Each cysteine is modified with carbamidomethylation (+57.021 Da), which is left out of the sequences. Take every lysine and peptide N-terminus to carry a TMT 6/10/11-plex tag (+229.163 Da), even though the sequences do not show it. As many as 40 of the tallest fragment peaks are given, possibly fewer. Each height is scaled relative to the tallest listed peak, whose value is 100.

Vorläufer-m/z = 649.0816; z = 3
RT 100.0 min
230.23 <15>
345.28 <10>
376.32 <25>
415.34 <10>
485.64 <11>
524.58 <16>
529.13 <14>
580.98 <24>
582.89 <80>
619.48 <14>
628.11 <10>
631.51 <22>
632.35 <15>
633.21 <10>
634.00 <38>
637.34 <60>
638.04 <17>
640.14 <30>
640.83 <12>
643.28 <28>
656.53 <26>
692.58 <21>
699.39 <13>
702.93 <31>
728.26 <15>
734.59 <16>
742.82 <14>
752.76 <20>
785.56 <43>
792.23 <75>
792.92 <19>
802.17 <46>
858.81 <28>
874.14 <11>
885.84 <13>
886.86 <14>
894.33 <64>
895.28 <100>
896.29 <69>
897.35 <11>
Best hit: IVVDELSNLKK
Estimated confidence: near certain
Modifications: only the fixed ones; Elemental formula: C80[13C]12H160N17[15N]3O24; Mass error: +0.1 ppm; Intensity explained: 23%; Backbone bonds with an ion: 7 of 10
Peak assignments:
- y1, 376.32
- y5^2+, 524.58
- y6^2+, 580.98
- precursor-18^3+, 643.28
- b4, 656.53
- y8^2+, 702.93
- y9^2+, 752.76
- b5 or b10^2+, 785.56
- y10^2+, 802.17

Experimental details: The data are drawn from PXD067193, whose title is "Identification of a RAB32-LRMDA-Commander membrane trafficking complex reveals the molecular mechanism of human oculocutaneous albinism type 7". Sample: Homo sapiens. The sample was digested using trypsin. Ion dissociation was performed by CID. Fragment masses are of low resolution, good to about 0.5 m/z.